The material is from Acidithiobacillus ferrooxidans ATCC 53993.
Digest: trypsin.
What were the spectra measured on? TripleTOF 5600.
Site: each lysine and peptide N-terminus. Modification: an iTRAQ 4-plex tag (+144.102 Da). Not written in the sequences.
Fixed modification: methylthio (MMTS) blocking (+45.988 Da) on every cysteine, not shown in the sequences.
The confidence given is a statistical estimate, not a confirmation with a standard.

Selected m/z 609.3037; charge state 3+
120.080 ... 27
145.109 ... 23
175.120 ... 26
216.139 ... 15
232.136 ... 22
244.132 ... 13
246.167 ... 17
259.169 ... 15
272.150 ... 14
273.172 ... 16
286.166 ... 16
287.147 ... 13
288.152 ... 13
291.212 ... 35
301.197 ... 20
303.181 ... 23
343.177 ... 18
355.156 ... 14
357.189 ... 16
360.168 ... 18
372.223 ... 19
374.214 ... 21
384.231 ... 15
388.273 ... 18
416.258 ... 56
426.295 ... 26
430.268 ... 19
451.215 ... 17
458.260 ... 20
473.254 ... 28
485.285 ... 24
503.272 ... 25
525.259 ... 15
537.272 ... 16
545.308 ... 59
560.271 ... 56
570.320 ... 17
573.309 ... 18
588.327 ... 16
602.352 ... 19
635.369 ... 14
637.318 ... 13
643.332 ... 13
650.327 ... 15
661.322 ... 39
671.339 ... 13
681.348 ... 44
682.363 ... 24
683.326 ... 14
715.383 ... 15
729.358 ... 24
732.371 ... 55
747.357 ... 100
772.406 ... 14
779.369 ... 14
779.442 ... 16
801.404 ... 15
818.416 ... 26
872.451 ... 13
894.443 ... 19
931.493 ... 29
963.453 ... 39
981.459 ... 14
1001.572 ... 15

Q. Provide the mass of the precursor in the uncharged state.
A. A neutral mass of 1824.889 Da follows from (m/z − 1.00728) × 3.

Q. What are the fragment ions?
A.
120.080	Imm-F
145.109	whole tag
175.120	y1
303.181	b2
357.189	y3-NH3
374.214	y3
388.273	a3
416.258	b3
545.308	b4
560.271	y5
661.322	y6
729.358	b6-H2O
732.371	y7
747.357	b6
894.443	b7
963.453	b8-H2O
981.459	b8

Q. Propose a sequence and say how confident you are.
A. SALESDFSLATGEAQR, 0.99

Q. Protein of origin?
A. histidine kinase (DN052_11055, A0A2W1K2X7), residues 135 to 150.

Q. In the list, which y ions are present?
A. y1, y3, y5, y6 and y7.